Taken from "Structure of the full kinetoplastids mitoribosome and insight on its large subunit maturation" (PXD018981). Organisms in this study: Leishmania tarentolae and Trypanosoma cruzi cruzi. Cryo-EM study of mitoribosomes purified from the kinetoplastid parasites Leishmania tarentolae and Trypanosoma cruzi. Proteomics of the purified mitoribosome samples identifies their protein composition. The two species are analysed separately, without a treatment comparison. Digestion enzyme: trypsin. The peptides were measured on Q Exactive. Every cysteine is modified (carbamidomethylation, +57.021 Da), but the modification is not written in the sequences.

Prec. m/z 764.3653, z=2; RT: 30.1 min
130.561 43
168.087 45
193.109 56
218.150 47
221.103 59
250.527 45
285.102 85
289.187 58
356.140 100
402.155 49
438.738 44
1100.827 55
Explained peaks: 218.150 is y2 +AK, 289.187 is y3 +A, 285.102 is b2 +M(ox)H, 356.140 is b3 +A, 221.103 is b2-CH4SO
Peptide matches:
1) M(ox)HALQEQQDAAAAK [0.90]
Calculated mass: 1526.7147 Da
Bonds covered: 4 of 13
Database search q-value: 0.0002
Protein: Uncharacterized protein (LtaPh_3535400, A0A640KU25)
Protein's organism: Leishmania tarentolae